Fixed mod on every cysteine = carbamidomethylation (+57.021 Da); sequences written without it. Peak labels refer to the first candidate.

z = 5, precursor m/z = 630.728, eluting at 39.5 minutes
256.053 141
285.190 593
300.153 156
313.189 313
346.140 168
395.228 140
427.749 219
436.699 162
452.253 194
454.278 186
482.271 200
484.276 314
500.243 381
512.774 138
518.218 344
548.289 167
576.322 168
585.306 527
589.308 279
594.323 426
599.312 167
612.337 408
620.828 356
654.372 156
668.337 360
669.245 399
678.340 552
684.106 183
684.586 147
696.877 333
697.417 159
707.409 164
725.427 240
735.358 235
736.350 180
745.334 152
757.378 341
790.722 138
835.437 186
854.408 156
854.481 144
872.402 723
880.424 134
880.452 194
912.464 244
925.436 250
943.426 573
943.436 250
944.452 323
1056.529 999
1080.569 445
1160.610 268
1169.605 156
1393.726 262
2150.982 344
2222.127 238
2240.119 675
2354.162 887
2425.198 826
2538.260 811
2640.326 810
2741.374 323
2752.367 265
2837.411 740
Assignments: a(4) = 285.190 | b(4) = 313.189 | y(7)++ = 436.699 | VRPE internal = 482.271 | PTTLA internal = 484.276 | y(10)++ = 585.306 | b(7)-H2O = 594.323 | b(7) = 612.337 | y(11)++ = 620.828 | y(12)++ = 678.340 | b(14)++ = 696.877 | b(8)-H2O = 707.409 | b(8) = 725.427 | y(6) = 735.358 | y(14)++ = 757.378 | y(7)-H2O = 854.408 | y(7) = 872.402 | y(24)+++ = 880.452 | y(8)-H2O = 925.436 | y(8) = 943.436 | y(9) = 1056.529 | y(10) = 1169.605 | y(20)-NH3 = 2222.127 | y(21) = 2354.162 | y(22) = 2425.198 | y(23) = 2538.260 | y(26) = 2837.411
Peptide call: AAGLPTTLADVRPEPFSADALIAHCGQDKK
Estimated probability: 0.90
PTMs: only the fixed ones; Backbone bonds with an ion: 14 of 29; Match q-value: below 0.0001; From protein: 3-dehydroquinate synthase (aroB, B8H332); Residues: 303-332

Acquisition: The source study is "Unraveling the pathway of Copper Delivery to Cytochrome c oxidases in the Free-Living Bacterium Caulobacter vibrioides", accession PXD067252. The sample was taken from Caulobacter vibrioides NA1000. Conditions of this sample: strain: NA1000; material: whole cells. The digest was prepared with trypsin. Analysis was carried out on timsTOF Pro.